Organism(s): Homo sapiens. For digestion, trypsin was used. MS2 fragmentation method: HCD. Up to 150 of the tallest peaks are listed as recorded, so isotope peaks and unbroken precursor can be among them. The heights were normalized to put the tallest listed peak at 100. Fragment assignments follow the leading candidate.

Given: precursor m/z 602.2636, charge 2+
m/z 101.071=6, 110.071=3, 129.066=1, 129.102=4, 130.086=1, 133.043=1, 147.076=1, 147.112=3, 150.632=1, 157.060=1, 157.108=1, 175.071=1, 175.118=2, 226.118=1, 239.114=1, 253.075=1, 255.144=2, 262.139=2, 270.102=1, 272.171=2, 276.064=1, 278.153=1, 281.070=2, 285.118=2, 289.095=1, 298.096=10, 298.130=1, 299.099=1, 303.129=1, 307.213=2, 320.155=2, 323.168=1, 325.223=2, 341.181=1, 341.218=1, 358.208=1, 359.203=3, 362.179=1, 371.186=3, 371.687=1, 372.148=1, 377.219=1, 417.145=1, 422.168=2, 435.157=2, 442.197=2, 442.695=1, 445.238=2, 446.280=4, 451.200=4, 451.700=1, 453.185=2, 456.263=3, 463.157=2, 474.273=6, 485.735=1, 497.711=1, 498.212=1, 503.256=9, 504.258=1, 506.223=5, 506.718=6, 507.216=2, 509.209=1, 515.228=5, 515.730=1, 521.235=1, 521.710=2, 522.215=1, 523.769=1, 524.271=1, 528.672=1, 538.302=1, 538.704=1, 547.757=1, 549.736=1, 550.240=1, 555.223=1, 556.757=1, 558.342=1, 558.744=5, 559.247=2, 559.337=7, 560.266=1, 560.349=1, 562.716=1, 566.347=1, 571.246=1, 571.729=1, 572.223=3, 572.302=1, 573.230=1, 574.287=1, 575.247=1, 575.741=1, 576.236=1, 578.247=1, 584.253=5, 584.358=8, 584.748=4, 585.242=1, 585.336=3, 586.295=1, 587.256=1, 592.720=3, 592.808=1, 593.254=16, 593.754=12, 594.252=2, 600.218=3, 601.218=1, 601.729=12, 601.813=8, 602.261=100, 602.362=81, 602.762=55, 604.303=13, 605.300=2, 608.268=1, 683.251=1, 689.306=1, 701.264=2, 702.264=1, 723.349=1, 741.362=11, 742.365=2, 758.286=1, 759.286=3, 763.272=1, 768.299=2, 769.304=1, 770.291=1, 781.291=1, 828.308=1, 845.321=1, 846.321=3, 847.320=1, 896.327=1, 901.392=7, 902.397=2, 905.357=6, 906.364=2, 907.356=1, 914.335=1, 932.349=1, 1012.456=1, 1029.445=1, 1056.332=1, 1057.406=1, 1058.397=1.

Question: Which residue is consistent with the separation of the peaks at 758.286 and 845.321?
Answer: For a gap of 87.035, the match is serine (S), with residue mass 87.032.

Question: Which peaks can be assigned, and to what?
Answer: imm Q (101.071); imm H (110.071); imm C(cam) (133.043); a2 (147.076); b2-18 (157.060); y1-18 (157.108); b2 (175.071); y1 (175.118); internal-HT (239.114); y2-17 (255.144); internal-C(cam)H-28 (270.102); y2 (272.171); b3-18 (285.118); internal-QC(cam) (289.095); internal-C(cam)H (298.096); internal-C(cam)H isotope (299.099); b3 (303.129); y3 (359.203); y7-18^2+ (362.179); y7^2+ (371.186); y7^2+ isotope (371.687); y8-18^2+ (442.197); y8-18^2+ isotope (442.695); y8^2+ (451.200); y8^2+ isotope (451.700); b4 (463.157); y5 (503.256); y5 isotope (504.258); y9-18^2+ (506.223); y9-17^2+ (506.718); y9-17^2+ isotope (507.216); y9^2+ (515.228); y9^2+ isotope (515.730); y10-18^2+ (549.736); y10-18^2+ isotope (550.240); y10^2+ (558.744); y10^2+ isotope (559.247); a5 (572.223); a5 isotope (573.230); y6-18 (586.295); parent-18^2+ (593.254); parent-18^2+ isotope (593.754); parent-18^2+ 2nd isotope (594.252); b5 (600.218); b5 isotope (601.218); parent^2+ (602.261); parent^2+ isotope (602.762); y6 (604.303); b6-18 (683.251); b6 (701.264); b6 isotope (702.264); y7-18 (723.349); y7 (741.362); y7 isotope (742.365); b7 (758.286); b8 (845.321); y8 (901.392); y8 isotope (902.397); b9-18 (914.335); b9 (932.349); y9 (1029.445)

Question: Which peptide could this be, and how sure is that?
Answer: SSQC(cam)HTGSSPR [almost certain, 99%]

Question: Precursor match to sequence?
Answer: Error +2.3 ppm vs. calculated m/z 602.2622.

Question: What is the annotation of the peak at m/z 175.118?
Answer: The ion y1 accounts for m/z 175.118: the last residue (R), charge 1+.

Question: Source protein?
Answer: NF-kappa-B-repressing factor (NKRF, O15226), residues 421 to 431.

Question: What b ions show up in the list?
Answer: b2, b3, b4, b5, b6, b7, b8 and b9.